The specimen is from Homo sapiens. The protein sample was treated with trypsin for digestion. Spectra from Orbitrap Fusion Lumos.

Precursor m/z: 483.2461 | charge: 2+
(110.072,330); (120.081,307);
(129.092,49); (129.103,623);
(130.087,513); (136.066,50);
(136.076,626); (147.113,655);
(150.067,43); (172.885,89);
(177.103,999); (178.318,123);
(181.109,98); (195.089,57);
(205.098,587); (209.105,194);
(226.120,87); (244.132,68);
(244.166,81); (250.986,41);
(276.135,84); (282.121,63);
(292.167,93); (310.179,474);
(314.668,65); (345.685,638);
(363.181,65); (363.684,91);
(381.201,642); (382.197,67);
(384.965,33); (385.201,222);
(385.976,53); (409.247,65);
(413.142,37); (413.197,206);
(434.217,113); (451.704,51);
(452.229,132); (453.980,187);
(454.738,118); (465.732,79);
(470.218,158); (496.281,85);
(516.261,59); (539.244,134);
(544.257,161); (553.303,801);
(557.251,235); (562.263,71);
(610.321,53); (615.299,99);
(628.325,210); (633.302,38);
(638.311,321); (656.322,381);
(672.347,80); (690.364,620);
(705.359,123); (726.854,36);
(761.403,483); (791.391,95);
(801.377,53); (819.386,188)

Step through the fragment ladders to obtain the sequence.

Converting the precursor at m/z 483.2461 (2+) to neutral mass gives 964.478 Da.

Beginning at water plus a proton (19.018), read the y ions from the C-terminus:
y1 147.113: +128.095 = K
y2 310.179: +163.066 = Y
y3 409.247: +99.068 = V
y4 496.281: +87.034 = S
y5 553.303: +57.022 = G
y6 690.364: +137.061 = H
y7 761.403: +71.039 = A
End of the y ladder to MH+: 204.08 = a gap consistent with F + G

From the N-terminus, the b series, with one proton (1.007) as its origin:
b2 205.098: +204.091 = a gap consistent with F + G
b3 276.135: +71.037 = A
b4 413.197: +137.062 = H
b5 470.218: +57.021 = G
b6 557.251: +87.033 = S
b7 656.322: +99.071 = V
b8 819.386: +163.064 = Y
(MH+ - H2O) less the final b ion: 128.09 = K

That gives [gap 204.091]AHGSVYK; these steps do not settle the rest.

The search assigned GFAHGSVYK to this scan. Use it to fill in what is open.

204.091 = GF (calculated 204.090)
The peptide's calculated mass is 964.477 Da.

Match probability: 99%
Ions assigned: 110.072 is immonium H | 120.081 is immonium F | 129.103 is y1-H2O | 130.087 is y1-NH3 | 136.076 is immonium Y | 147.113 is y1 | 177.103 is a2 | 181.109 is AH-CO internal | 195.089 is HG internal | 205.098 is b2 | 209.105 is AH internal | 226.120 is GSV-H2O internal | 244.132 is GSV internal | 276.135 is b3 | 282.121 is HGS internal | 292.167 is y2-H2O | 310.179 is y2 | 345.685 is y6(2+) | 381.201 is y7(2+) | 385.201 is a4 | 409.247 is y3 | 413.197 is b4 | 454.738 is y8(2+) | 470.218 is b5 | 496.281 is y4 | 539.244 is b6-H2O | 553.303 is y5 | 557.251 is b6 | 628.325 is a7 | 638.311 is b7-H2O | 656.322 is b7 | 672.347 is y6-H2O | 690.364 is y6 | 761.403 is y7 | 791.391 is a8 | 801.377 is b8-H2O | 819.386 is b8